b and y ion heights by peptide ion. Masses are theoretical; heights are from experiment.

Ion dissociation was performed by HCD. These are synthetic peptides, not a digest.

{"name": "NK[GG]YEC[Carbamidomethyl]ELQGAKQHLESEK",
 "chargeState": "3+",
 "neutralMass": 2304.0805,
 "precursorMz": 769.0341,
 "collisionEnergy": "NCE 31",
 "productMz": [147.1128, 357.1881, 363.1874, 492.2300, 520.2514, 563.7962, 605.3141, 684.3675, 742.3730, 748.8888, 828.9041, 893.4254, 974.9571, 998.5266, 1254.6437],
 "intensity": [160, 360, 170, 100, 130, 100, 130, 140, 210, 100, 200, 480, 999, 140, 80],
 "ion": ["y1", "b2", "y3", "y4", "b3", "y10^2", "y5", "y12^2", "y6", "y13^2", "y14^2", "y15^2", "y16^2", "y8", "y11"]}

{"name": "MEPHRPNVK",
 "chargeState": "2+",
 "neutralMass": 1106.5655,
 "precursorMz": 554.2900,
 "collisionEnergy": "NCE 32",
 "productMz": [147.1128, 246.1812, 261.0904, 375.7221, 424.2485, 431.7031, 457.2769, 481.2373, 488.7698, 613.3780, 651.3032, 750.4370, 847.4897, 862.3988, 976.5323],
 "intensity": [50, 20, 110, 50, 999, 10, 50, 10, 50, 50, 20, 60, 340, 20, 20],
 "ion": ["y1", "y2", "b2", "y6^2", "y7^2", "b7^2", "y4", "b8^2", "y8^2", "y5", "b5", "y6", "y7", "b7", "y8"]}

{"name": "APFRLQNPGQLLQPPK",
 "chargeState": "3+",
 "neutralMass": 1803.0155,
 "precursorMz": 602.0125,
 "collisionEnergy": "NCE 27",
 "productMz": [147.1128, 169.0972, 244.1656, 341.2183, 348.2262, 357.2083, 412.2554, 414.2298, 462.7561, 469.2769, 472.2667, 489.2926, 491.2669, 546.3140, 555.2961, 582.3610, 585.3508, 611.8382, 668.3802, 695.4450, 713.4093, 732.4095, 744.9359, 818.4701, 823.5036, 827.4523, 829.4623, 866.9965, 880.5251, 977.5778, 981.5265, 1091.6207, 1109.5851, 1222.6691, 1335.7532],
 "intensity": [30, 50, 100, 999, 40, 60, 30, 240, 40, 110, 40, 839, 240, 50, 410, 360, 30, 250, 100, 509, 210, 110, 30, 240, 300, 789, 10, 80, 210, 290, 110, 40, 90, 20, 10],
 "ion": ["y1", "b2", "y2", "y3", "y6^2", "b6^2", "y7^2", "b7^2", "b8^2", "y4", "b4", "y9^2", "b9^2", "y10^2", "b10^2", "y5", "b5", "b11^2", "b12^2", "y6", "b6", "b13^2", "y13^2", "y14^2", "y7", "b7", "b15^2", "y15^2", "y8", "y9", "b9", "y10", "b10", "b11", "b12"]}

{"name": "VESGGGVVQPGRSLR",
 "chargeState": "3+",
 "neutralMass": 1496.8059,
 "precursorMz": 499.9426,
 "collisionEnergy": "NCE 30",
 "productMz": [175.1190, 229.1183, 343.2088, 407.2381, 456.7723, 506.3065, 534.8173, 563.3280, 591.8387, 635.3547, 685.4104, 699.8760],
 "intensity": [40, 140, 20, 20, 70, 20, 50, 80, 160, 999, 10, 190],
 "ion": ["y1", "b2", "y6^2", "y7^2", "y8^2", "y9^2", "y10^2", "y11^2", "y12^2", "y13^2", "y6", "y14^2"]}

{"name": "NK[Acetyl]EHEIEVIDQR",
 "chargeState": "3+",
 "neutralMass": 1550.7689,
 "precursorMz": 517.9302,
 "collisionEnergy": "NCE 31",
 "productMz": [175.1190, 266.1479, 276.1323, 285.1557, 303.1775, 340.6536, 397.1956, 418.2045, 461.7169, 531.2885, 551.2573, 569.7962, 625.3066, 630.3569, 634.3175, 680.2998, 689.3359, 719.3702, 759.3995, 793.3839, 872.4836, 922.4265, 1001.5262, 1021.4949],
 "intensity": [160, 90, 30, 120, 999, 100, 60, 420, 130, 609, 70, 80, 30, 490, 30, 270, 30, 110, 350, 140, 150, 360, 80, 160],
 "ion": ["y1", "y4^2", "b4^2", "b2", "y2", "b5^2", "b6^2", "y3", "b7^2", "y4", "b4", "y9^2", "b10^2", "y5", "y10^2", "b5", "b11^2", "y11^2", "y6", "b6", "y7", "b7", "y8", "b8"]}

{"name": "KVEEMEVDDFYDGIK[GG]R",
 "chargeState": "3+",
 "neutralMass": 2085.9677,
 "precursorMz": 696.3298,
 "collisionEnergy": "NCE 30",
 "productMz": [175.1190, 228.1707, 265.6741, 294.1848, 351.6983, 357.2133, 373.6731, 417.2568, 423.2073, 433.2299, 480.7208, 486.2558, 506.7642, 530.3409, 538.2343, 587.3624, 617.2963, 671.3253, 702.3893, 746.3389, 845.4073, 865.4526, 960.4343, 1012.5211, 1075.4612, 1127.5480, 1222.5297, 1242.5750, 1341.6433],
 "intensity": [110, 20, 20, 30, 30, 50, 20, 170, 10, 100, 10, 50, 30, 80, 30, 639, 120, 10, 999, 320, 140, 599, 110, 90, 450, 60, 190, 70, 10],
 "ion": ["y1", "b2", "y3^2", "y4^2", "y5^2", "b3", "b6^2", "y2", "b7^2", "y6^2", "b8^2", "b4", "y7^2", "y3", "b9^2", "y4", "b5", "y10^2", "y5", "b6", "b7", "y6", "b8", "y7", "b9", "y8", "b10", "y9", "y10"]}

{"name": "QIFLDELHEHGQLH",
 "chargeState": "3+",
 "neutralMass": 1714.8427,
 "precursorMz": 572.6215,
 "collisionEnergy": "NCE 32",
 "productMz": [156.0768, 242.1499, 269.1608, 429.2043, 454.2408, 485.7463, 550.2676, 591.2997, 607.7811, 660.3226, 664.3231, 720.3423, 737.8573, 857.4012, 1214.5549, 1319.6378],
 "intensity": [999, 100, 150, 180, 130, 110, 150, 200, 599, 40, 440, 130, 500, 160, 40, 60],
 "ion": ["y1", "b2", "y2", "y7^2", "y4", "y8^2", "y9^2", "y5", "y10^2", "b11^2", "y11^2", "y6", "y12^2", "y7", "y10", "b11"]}

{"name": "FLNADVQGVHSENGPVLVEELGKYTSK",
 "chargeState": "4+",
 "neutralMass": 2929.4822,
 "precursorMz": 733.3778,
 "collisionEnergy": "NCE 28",
 "productMz": [147.1128, 234.1448, 261.1598, 335.1925, 375.2027, 398.7318, 446.2398, 463.2531, 498.2558, 527.7744, 561.2667, 577.3086, 626.3508, 633.8506, 663.0092, 683.3723, 696.0320, 715.0392, 731.9112, 757.7253, 760.4219, 788.3937, 790.7482, 796.4564, 817.4434, 829.0905, 832.9050, 852.7695, 881.9647, 889.4470, 890.7838, 925.4989, 928.4785, 944.4836, 994.0102, 1043.5444, 1054.5415, 1072.0552, 1136.0845, 1153.6100, 1185.6187, 1243.1321, 1266.6940, 1365.7625],
 "intensity": [246, 184, 999, 200, 446, 61, 77, 46, 230, 169, 123, 246, 138, 215, 108, 738, 46, 184, 169, 138, 108, 31, 277, 384, 138, 338, 61, 492, 77, 77, 953, 599, 200, 61, 476, 46, 876, 230, 108, 599, 46, 92, 246, 46],
 "ion": ["y1", "y2", "b2", "y3", "b3", "y7^2", "b4", "y8^2", "y4", "y9^2", "b5", "y10^2", "y5", "y11^2", "y18^3", "y6", "y19^3", "y20^3", "y13^2", "y21^3", "y14^2", "b7", "y22^3", "y7", "y15^2", "y23^3", "b16^2", "y24^3", "y16^2", "b17^2", "y25^3", "y8", "y26^3", "b9", "y18^2", "y19^2", "y9", "y20^2", "y21^2", "y10", "y22^2", "y23^2", "y11", "y12"]}

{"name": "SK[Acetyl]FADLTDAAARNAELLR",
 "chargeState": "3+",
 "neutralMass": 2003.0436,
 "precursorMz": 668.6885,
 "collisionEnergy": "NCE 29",
 "productMz": [175.1190, 258.1448, 401.2871, 405.2133, 476.2504, 542.8147, 600.3282, 650.8521, 707.3940, 764.9075, 800.4261, 873.9603],
 "intensity": [30, 340, 20, 110, 10, 110, 20, 80, 130, 190, 450, 999],
 "ion": ["y1", "b2", "y3", "b3", "b4", "y10^2", "y11^2", "y12^2", "y13^2", "y14^2", "y15^2", "y16^2"]}

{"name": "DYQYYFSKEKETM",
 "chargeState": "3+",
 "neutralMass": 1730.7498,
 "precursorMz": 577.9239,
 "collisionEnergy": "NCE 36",
 "productMz": [150.0583, 251.1060, 279.0975, 407.1561, 426.7102, 500.2444, 508.2436, 581.7761, 637.2861, 663.3077, 727.3370, 765.3811, 852.4131, 999.4816, 1162.5449],
 "intensity": [120, 999, 60, 20, 20, 50, 40, 50, 30, 60, 10, 20, 50, 40, 20],
 "ion": ["y1", "y2", "b2", "b3", "y7^2", "y8^2", "y4", "y9^2", "y5", "y10^2", "y11^2", "y6", "y7", "y8", "y9"]}

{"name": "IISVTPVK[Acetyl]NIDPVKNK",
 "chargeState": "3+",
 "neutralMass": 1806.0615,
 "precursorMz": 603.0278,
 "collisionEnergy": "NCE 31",
 "productMz": [147.1128, 227.1754, 261.1557, 293.1896, 314.2074, 389.2507, 514.3235, 549.3193, 585.3719, 598.8535, 647.3799, 697.9037, 700.3988, 747.4379, 790.9540, 813.4828, 847.4960, 927.5258, 1097.6313, 1196.6997, 1293.7526, 1394.8002],
 "intensity": [20, 200, 130, 10, 40, 90, 10, 50, 450, 30, 999, 500, 100, 50, 500, 40, 80, 140, 130, 30, 250, 40],
 "ion": ["y1", "b2", "y2", "y5^2", "b3", "y3", "b5", "y9^2", "y5", "y10^2", "y11^2", "y12^2", "y6", "y13^2", "y14^2", "y7", "y15^2", "y8", "y9", "y10", "y11", "y12"]}

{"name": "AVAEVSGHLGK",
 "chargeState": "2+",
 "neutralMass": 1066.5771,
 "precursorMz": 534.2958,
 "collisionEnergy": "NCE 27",
 "productMz": [147.1128, 171.1128, 204.1343, 242.1499, 317.2183, 349.2032, 371.1925, 413.7245, 449.2431, 454.2773, 470.2609, 498.7773, 511.2987, 557.2930, 598.3307, 697.3992, 751.3734, 826.4418, 864.4574, 897.4789],
 "intensity": [240, 440, 100, 160, 40, 30, 160, 30, 460, 30, 40, 80, 100, 40, 370, 370, 40, 310, 50, 999],
 "ion": ["y1", "b2", "y2", "b3", "y3", "y7^2", "b4", "y8^2", "y9^2", "y4", "b5", "y10^2", "y5", "b6", "y6", "y7", "b8", "y8", "b9", "y9"]}

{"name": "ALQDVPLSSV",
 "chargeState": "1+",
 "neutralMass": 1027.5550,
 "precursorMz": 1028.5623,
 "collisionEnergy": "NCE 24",
 "productMz": [313.1870, 428.2140, 502.2871, 527.2824, 601.3555, 624.3351, 737.4192, 824.4512, 844.4411, 911.4833],
 "intensity": [10, 90, 999, 270, 30, 30, 60, 100, 20, 60],
 "ion": ["b3", "b4", "y5", "b5", "y6", "b6", "b7", "b8", "y8", "b9"]}

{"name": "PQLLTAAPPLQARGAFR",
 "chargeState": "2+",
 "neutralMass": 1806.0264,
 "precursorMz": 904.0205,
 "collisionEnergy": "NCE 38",
 "productMz": [175.1190, 226.1186, 322.1874, 339.2027, 450.2459, 452.2867, 553.3344, 556.8198, 592.3384, 677.3842, 734.9228, 791.4648, 855.4941, 1112.6323, 1183.6694, 1254.7065, 1355.7543],
 "intensity": [260, 999, 20, 619, 80, 130, 20, 200, 30, 30, 40, 70, 30, 220, 40, 30, 80],
 "ion": ["y1", "b2", "y2", "b3", "y4", "b4", "b5", "y10^2", "y11^2", "y6", "y14^2", "y15^2", "y16^2", "y10", "y11", "y12", "y13"]}